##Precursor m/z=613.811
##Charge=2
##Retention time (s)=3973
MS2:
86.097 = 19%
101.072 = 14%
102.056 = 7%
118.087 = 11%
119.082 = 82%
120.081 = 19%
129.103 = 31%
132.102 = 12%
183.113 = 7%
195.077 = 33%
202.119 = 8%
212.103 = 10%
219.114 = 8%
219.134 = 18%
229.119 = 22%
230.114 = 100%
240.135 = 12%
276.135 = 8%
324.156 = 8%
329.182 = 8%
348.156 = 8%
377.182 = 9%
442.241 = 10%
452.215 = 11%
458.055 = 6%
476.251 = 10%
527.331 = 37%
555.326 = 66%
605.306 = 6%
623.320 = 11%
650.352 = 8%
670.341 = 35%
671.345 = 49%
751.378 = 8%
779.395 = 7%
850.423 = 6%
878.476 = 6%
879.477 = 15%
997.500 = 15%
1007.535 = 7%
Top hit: TQFAEKFQEV
Chance of being right: 99%
Elemental formula: C56H83N13O18 | Monoisotopic mass: 1225.5979 Da | Explained intensity: 34% | Cleavages seen: 5 of 9 | From protein: Homer protein homolog 3 (HOMER3, Q9NSC5) | Position in protein: 100-109 | Neutral mass: 1225.607 Da
Fragment ions: 101.072 = Imm-Q | 102.056 = Imm-E | 118.087 = y1 | 120.081 = Imm-F | 202.119 = a2 | 212.103 = b2-H2O | 229.119 = y2-H2O | 230.114 = b2 | 329.182 = int(AEK) | 348.156 = int(FAE) | 377.182 = b3 | 476.251 = int(FAEK) | 650.352 = y5 | 779.395 = y6 | 850.423 = y7 | 997.500 = y8
Likely interfering peptide: REVGIPPEQSL, 2+, precursor 612.83. Ions: 132.102 = y1 | 219.134 = y2 | 442.241 = b4 | 555.326 = b5 | 670.341 = y6 | 878.476 = b8

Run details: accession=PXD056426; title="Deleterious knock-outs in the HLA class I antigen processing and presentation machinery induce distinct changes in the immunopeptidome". Organism: Homo sapiens. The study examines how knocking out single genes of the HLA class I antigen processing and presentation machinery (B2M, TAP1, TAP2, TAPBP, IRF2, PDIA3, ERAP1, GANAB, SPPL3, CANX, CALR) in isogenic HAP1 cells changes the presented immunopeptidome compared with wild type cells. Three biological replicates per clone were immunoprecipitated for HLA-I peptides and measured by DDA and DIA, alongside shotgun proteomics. Conditions of this sample: strain: HAP1; material: cultured cells; extract: HLA class I immunopeptides (W6/32 immunoprecipitation). Which protease was used? None; the peptides were measured undigested. Mass spectrometer Q Exactive HF, fragmentation HCD.